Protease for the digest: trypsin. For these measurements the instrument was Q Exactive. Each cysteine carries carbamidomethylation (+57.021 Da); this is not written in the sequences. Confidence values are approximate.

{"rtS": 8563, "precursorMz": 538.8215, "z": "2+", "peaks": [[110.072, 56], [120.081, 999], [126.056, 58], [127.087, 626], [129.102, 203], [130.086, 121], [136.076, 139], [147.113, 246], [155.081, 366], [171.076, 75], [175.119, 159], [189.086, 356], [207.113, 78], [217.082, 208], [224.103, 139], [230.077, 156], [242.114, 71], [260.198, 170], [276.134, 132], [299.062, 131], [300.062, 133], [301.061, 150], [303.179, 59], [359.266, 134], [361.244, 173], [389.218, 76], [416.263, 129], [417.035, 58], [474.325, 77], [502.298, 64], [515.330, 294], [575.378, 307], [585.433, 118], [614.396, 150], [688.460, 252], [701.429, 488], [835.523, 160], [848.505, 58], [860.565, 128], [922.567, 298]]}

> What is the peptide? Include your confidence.
GPSFLTLTLK
Match confidence: 0.99

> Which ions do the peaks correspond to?
147.113: y1; 260.198: y2; 361.244: y3; 474.325: y4; 575.378: y5; 688.460: y6; 835.523: y7; 922.567: y8; 155.081: b2; 242.114: b3; 129.102: y1-H2O; 130.086: y1-NH3; 224.103: b3-H2O; 127.087: a2; 120.081: immonium F

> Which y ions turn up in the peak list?
y1, y2, y3, y4, y5, y6, y7 and y8.

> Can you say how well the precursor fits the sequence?
Since the calculated m/z is 538.8211, the error works out to +0.7 ppm.

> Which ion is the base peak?
Peak m/z 120.081 -> immonium F: the immonium ion of phenylalanine.